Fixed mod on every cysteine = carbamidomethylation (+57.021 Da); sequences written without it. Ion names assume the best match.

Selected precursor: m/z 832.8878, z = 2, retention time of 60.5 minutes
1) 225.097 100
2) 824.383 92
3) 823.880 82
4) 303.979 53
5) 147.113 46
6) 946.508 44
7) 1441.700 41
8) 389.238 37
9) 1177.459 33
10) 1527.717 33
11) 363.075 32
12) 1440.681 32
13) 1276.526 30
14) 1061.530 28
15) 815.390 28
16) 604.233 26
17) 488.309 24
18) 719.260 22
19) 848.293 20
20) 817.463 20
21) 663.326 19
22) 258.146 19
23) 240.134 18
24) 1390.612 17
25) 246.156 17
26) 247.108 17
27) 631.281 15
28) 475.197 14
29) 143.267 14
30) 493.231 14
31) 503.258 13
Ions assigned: 225.10 -> b2; 824.38 -> precursor-NH3(2+); 823.88 -> precursor-H2O(2+); 147.11 -> y1; 946.51 -> y8; 389.24 -> y3; 1177.46 -> b10; 1527.72 -> y13; 1440.68 -> y12; 1276.53 -> b11; 1061.53 -> y9; 604.23 -> b5; 488.31 -> y4; 719.26 -> b6; 848.29 -> b7; 817.46 -> y7; 258.15 -> y2-H2O; 475.20 -> b4
Best hit: HSSYEDELSEVLEK 99%
Formula: C71H109N17O29
Monoisotopic mass: 1663.7577 Da
Bonds covered: 9 of 13
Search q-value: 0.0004
Order taken from the database: S3-Y4, L8-E10, L12-E13

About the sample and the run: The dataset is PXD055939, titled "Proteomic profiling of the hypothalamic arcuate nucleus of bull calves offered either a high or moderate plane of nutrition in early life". The sample material stems from Bos taurus. Tissue homogenised with beads, protein extracted and digested with the PreOmics iST kit; peptides in 3% acetonitrile/0.1% formic acid analysed by label-free nanoLC-MS/MS on an M-Class UPLC coupled to a Q Exactive HF-X; MaxQuant/Andromeda search. Digestion was done with trypsin. Peptide fragmentation: HCD.